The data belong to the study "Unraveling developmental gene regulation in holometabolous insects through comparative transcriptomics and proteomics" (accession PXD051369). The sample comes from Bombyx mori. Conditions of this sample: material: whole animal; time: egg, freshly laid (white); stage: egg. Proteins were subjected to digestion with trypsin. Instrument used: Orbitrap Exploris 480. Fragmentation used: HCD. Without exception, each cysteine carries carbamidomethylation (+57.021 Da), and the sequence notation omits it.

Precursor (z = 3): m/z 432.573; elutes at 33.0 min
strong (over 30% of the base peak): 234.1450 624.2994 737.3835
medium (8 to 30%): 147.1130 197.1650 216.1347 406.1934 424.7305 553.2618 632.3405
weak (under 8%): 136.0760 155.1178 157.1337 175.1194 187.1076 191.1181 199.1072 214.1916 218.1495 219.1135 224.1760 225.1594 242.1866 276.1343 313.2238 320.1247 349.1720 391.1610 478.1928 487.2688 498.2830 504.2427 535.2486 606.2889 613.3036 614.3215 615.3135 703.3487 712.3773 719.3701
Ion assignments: y1 175.1194 | y4 498.2830 | y5 613.3036 | y6 712.3773 | b2 242.1866 | b2-H2O 224.1760 | b2-NH3 225.1594 | a2 214.1916
ID: IKDVQVN(+0.98)SVHR
Match probability: 0.65
Other candidates: another sequence or form (prob. 0.35)
Precursor neutral mass: 1294.697 Da